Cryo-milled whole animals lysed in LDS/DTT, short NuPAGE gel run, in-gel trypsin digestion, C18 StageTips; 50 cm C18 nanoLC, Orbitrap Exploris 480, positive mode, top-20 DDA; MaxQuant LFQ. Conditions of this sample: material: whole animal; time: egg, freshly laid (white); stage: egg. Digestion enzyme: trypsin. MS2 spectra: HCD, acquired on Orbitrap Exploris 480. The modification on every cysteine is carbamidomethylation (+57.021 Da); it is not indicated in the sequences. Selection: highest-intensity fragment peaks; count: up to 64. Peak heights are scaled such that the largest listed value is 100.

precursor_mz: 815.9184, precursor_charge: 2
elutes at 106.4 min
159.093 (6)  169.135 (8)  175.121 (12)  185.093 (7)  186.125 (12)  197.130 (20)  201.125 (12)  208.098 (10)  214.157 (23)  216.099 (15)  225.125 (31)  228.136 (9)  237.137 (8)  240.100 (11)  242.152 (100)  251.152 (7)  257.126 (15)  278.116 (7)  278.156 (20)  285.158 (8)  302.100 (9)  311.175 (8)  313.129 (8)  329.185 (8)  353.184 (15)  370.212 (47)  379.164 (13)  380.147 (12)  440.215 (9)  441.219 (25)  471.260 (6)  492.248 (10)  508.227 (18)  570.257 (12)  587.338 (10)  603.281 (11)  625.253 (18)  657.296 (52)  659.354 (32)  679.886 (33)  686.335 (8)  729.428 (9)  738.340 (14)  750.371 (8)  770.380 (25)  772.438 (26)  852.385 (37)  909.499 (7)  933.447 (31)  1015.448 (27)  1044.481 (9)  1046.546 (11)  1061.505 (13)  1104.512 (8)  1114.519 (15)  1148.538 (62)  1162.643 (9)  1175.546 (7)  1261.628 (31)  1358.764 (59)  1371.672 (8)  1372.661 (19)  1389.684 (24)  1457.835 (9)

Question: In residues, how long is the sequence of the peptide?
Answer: 13 amino acid residues.

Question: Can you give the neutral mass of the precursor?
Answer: 1629.822 Da, calculated as (m/z − 1.00728) × 2.

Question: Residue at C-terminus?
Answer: Residue: lysine (K).

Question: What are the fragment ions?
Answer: 242.152 b2 | 1148.538 y9 | 657.296 y5 | 370.212 b3 | 933.447 y7 | 1261.628 y10 | 225.125 b2-NH3 | 770.380 y6 | 441.219 y3 | 1389.684 y11 | 214.157 a2 | 278.156 y2 | 1372.661 y11-NH3 | 216.099 SQ internal | 353.184 b3-NH3 | 257.126 QQ internal | 1061.505 y8 | 379.164 SQY internal | 201.125 LS internal | 380.147 SEY internal | 492.248 LSQY internal | 1044.481 y8-NH3 | 311.175 QLS-H2O internal | 329.185 QLS internal | 1371.672 y11-H2O | 686.335 y11-H2O++ | 750.371 y12-H2O++

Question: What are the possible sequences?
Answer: LQQLSQYISEYMK (near certain)

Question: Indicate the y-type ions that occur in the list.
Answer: y2, y3, y5, y6, y7, y8, y9, y10 and y11.